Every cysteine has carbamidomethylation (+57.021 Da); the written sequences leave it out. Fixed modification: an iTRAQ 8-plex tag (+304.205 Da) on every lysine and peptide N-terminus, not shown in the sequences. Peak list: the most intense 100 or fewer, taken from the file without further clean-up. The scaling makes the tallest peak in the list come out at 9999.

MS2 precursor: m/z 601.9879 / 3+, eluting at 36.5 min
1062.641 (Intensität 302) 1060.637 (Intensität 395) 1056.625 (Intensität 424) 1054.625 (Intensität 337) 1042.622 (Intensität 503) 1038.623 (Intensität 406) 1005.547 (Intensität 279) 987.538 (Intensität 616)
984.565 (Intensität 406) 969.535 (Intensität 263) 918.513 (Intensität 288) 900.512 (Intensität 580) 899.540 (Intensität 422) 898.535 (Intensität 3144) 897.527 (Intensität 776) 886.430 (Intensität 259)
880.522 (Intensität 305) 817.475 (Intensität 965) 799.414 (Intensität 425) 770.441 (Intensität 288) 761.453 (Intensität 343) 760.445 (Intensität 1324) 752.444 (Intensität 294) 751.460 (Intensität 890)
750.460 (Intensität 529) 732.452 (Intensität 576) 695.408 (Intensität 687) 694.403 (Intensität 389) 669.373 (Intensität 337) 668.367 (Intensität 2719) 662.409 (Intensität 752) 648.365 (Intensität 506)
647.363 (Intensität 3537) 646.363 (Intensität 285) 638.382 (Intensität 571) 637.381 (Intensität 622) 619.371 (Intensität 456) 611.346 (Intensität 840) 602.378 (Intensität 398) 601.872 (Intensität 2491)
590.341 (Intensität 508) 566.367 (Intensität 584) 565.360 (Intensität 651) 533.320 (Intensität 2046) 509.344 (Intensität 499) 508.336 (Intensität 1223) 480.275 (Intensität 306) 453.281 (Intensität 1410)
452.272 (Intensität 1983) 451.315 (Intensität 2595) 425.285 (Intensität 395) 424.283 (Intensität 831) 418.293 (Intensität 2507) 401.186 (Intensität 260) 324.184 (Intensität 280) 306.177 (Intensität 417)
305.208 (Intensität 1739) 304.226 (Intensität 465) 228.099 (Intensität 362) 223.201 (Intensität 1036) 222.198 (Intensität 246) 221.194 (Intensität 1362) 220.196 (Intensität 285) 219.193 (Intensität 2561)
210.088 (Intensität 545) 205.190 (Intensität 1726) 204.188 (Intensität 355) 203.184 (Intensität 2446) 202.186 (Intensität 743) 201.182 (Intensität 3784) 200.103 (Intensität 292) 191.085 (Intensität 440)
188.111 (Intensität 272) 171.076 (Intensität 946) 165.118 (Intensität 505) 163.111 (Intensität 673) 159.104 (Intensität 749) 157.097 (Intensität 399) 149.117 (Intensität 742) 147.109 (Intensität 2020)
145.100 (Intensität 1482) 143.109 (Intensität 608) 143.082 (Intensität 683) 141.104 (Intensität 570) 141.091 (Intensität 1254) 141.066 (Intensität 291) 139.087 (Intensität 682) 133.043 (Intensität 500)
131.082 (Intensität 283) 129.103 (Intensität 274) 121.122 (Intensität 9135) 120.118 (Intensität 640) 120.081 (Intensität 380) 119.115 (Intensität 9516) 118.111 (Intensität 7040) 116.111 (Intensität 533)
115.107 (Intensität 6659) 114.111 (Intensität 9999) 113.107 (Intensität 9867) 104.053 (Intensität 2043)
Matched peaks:
451.315	y1 +K
611.346	y2 +C
306.177	y2^2
668.367	y3 +G
799.414	y4 +M
886.430	y5 +S
418.293	b1 +L
533.320	b2 +N(+0.98)
590.341	b3 +G
647.363	b4 +G
760.445	b5 +L
817.475	b6 +G
918.513	b7 +T
1005.547	b8 +S
900.512	b7-18
987.538	b8-18
619.371	a4
732.452	a5
104.053	Imm-M
133.043	Imm-C(cam)
305.208	tag ion
113.107	reporter ion
114.111	reporter ion
115.107	reporter ion
116.111	reporter ion
118.111	reporter ion
119.115	reporter ion
120.118	reporter ion
121.122	reporter ion
648.365	b4 13C
669.373	y3 13C
761.453	b5 13C
Proposed sequence: LN(+0.98)GGLGTSMGCK (prob. 99%)
Mods: deamidation on N2
Chemical formula: C61[13C]14H130N20[15N]2O24S2
Theoretical neutral mass: 1802.9480 Da
Share of listed intensity explained: 60%
Cleavages seen: 11 of 11
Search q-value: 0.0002
Protein match: UTP--glucose-1-phosphate uridylyltransferase (UGP2, A0A8C2QV41)
Residues: 122-133
Observed mass: 1802.942 Da
Residues whose order the peaks leave open: none

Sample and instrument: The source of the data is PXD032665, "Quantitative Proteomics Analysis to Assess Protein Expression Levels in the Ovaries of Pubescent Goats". Source species: Capra hircus. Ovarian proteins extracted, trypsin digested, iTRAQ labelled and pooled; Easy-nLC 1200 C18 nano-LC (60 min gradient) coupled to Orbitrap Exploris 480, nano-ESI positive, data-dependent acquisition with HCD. Sample details: strain: Anhui white goat; material: ovary; itraq mix: prepubertal and pubertal ovaries. Digestion protease: trypsin.